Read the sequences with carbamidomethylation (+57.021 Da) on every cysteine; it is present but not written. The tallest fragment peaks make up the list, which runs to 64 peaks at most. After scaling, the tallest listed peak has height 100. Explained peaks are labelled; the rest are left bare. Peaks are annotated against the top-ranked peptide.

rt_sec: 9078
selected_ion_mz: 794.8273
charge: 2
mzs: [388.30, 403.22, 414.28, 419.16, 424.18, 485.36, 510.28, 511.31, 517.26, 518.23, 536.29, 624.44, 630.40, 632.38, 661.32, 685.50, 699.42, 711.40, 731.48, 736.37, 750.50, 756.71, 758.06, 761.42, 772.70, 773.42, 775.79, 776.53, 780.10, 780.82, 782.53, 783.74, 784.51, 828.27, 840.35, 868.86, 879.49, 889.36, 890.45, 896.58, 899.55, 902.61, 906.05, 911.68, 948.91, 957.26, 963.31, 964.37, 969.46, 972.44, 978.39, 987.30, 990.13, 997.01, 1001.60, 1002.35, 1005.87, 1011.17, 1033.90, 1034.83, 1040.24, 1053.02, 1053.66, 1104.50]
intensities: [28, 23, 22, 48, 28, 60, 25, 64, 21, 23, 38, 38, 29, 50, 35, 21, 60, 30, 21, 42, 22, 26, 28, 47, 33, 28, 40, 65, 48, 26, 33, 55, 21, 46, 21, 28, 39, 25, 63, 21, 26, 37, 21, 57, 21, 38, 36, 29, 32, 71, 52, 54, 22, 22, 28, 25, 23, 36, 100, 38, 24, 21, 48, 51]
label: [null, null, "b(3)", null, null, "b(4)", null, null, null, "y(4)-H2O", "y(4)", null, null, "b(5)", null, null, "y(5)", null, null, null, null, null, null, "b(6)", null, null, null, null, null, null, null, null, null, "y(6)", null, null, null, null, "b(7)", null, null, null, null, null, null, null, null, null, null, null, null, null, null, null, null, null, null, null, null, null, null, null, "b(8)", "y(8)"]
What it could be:
- [Carbamyl]-LQEAFEEYCEEV | 90%
Modifications: carbamylation on the N-terminus; Mass error: +0.1 ppm; Share of listed intensity explained: 22%; Cleavages seen: 6 of 11; Protein: Bacilliredoxin BrxB (brxB, P54534); Species: Bacillus subtilis; Residues whose order the peaks leave open: L1-E3, C9-V12

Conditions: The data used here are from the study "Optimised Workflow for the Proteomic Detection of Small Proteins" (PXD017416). Sample: Bacillus subtilis subsp. subtilis str. 168. Conditions of this sample: strain: 168 trp+; material: cells; extract: Lys-C digest; method: LTQ Orbitrap Elite, CID. Fragmentation | CID. MS2 resolution: low (0.5 m/z tolerance).